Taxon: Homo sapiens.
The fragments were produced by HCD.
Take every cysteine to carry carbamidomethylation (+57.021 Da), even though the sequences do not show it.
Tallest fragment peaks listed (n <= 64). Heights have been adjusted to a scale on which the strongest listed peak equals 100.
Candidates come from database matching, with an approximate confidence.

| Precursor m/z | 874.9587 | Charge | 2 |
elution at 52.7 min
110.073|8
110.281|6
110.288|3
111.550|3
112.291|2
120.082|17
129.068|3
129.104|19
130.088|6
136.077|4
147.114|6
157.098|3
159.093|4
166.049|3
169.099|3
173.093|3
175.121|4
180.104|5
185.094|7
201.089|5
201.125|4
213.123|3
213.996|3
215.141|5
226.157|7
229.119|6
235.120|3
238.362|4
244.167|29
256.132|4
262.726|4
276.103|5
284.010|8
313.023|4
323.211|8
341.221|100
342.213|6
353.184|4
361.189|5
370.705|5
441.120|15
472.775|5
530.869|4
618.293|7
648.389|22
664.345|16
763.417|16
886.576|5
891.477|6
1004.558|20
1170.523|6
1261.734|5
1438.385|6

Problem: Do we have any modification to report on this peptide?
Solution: Yes, it has oxidation on M4.

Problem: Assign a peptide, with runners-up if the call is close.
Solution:
#1 LDLM[+15.9949]QQLQDLGHPPK | 0.99

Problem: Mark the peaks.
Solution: y(1) = 147.114 | y(2) = 244.167 | y(3) = 341.221 | y(6) = 648.389 | y(7) = 763.417 | y(8) = 891.477 | y(9) = 1004.558 | b(2) = 229.119 | y(1)-H2O = 129.104 | y(1)-NH3 = 130.088 | y(2)-H2O = 226.157 | y(3)-H2O = 323.211 | a(2) = 201.125 | int HP = 235.120 | int M[+15.9949]Q = 276.103 | H immonium = 110.073

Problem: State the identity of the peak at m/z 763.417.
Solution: m/z 763.417 is y(7): the last 7 residues (DLGHPPK), charge 1+.

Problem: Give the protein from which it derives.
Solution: Peroxisomal biogenesis factor 19 (PEX19, P40855), residues 252 to 266.

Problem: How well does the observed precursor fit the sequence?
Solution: Calculation gives m/z 874.9536, hence an error of +5.8 ppm.

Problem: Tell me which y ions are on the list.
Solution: y1, y2, y3, y6, y7, y8 and y9.